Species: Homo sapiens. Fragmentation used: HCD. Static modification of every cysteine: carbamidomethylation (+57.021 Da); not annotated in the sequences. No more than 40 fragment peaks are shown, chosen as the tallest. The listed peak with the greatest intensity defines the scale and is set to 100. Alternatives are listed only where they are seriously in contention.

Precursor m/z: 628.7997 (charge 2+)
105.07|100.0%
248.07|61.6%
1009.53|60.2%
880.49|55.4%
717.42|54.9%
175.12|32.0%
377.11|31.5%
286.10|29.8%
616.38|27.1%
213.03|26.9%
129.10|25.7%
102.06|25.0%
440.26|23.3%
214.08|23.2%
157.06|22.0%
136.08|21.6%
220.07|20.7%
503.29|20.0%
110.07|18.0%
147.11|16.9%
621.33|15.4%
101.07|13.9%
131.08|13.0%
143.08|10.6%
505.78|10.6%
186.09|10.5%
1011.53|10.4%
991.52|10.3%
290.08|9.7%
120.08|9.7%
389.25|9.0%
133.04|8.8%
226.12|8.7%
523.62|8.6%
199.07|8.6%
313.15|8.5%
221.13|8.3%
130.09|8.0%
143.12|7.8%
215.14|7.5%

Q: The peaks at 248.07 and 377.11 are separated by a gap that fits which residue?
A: Observed difference: 129.04. Matching residue: glutamate (E). Residue mass: 129.04.

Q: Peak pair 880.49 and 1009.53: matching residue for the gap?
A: A residue mass of 129.04, that of glutamate (E), matches the observed gap of 129.04.

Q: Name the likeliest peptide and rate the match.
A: SCEYTLNTLR [high]

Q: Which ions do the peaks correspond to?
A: 102.06 [E immonium], 133.04 [C(cam) immonium], 136.08 [Y immonium], 175.12 [y1], 215.14 [int. TL], 220.07 [a2], 248.07 [b2], 290.08 [int. CE], 377.11 [b3], 389.25 [y3], 503.29 [y4], 616.38 [y5], 717.42 [y6], 880.49 [y7], 991.52 [y8-H2O], 1009.53 [y8]